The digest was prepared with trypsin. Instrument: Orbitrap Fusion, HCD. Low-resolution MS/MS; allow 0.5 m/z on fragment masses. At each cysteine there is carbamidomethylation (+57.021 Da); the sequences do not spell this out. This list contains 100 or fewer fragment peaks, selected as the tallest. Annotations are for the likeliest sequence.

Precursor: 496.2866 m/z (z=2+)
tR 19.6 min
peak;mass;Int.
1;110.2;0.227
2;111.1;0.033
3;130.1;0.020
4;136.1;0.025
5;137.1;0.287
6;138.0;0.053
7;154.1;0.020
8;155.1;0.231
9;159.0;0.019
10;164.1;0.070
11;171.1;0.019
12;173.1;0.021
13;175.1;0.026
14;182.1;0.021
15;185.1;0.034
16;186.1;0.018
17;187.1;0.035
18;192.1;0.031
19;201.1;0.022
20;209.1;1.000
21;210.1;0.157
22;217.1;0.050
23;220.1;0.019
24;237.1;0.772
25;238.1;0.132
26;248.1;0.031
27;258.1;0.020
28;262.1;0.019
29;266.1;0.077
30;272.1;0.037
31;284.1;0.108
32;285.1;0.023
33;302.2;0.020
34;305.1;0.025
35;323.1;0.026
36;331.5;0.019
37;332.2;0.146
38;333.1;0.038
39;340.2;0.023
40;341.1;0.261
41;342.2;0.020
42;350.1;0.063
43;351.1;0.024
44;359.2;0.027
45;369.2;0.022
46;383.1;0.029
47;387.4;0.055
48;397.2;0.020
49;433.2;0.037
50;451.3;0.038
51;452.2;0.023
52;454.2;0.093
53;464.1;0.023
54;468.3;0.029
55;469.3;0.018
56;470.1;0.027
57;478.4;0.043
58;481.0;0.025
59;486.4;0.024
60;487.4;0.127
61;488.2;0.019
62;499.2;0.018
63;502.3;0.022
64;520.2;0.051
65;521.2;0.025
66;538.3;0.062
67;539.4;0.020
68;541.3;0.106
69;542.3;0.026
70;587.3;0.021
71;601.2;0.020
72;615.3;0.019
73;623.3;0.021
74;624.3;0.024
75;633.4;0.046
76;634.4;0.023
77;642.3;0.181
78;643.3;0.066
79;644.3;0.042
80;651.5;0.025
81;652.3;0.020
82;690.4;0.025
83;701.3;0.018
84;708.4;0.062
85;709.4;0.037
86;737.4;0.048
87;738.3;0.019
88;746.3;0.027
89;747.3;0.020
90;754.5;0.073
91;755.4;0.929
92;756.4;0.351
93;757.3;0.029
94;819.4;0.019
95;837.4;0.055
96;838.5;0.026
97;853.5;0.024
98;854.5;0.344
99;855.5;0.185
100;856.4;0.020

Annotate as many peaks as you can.
209.1: a2
755.4: y7
237.1: b2
756.4: y7+i
854.5: y8
137.1: y1-H2O
341.1: y3
155.1: y1
855.5: y8+i
642.3: y6
332.2: b3-H2O
487.4: p-H2O^2
284.1: y2
541.3: y5
454.2: y4
266.1: y2-H2O
643.3: y6+i
350.1: b3
708.4: b7
538.3: b5
520.2: b5-H2O
737.4: y7-H2O
633.4: b6-H2O
451.3: b4
709.4: b7+i
433.2: b4-H2O
323.1: y3-H2O
542.3: y5+i
690.4: b7-H2O
624.3: y6-H2O
634.4: b6-H2O+i
539.4: b5+i

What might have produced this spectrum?
HVLTSIGEK(+8.01)
Assignment confidence: secure, 99%

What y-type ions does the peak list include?
y1, y2, y3, y4, y5, y6, y7 and y8.

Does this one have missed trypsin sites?
It has none.

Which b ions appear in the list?
b2, b3, b4, b5 and b7.

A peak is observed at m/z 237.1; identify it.
m/z 237.1 is assigned as b2, that is, the first 2 residues (HV), charge 1+.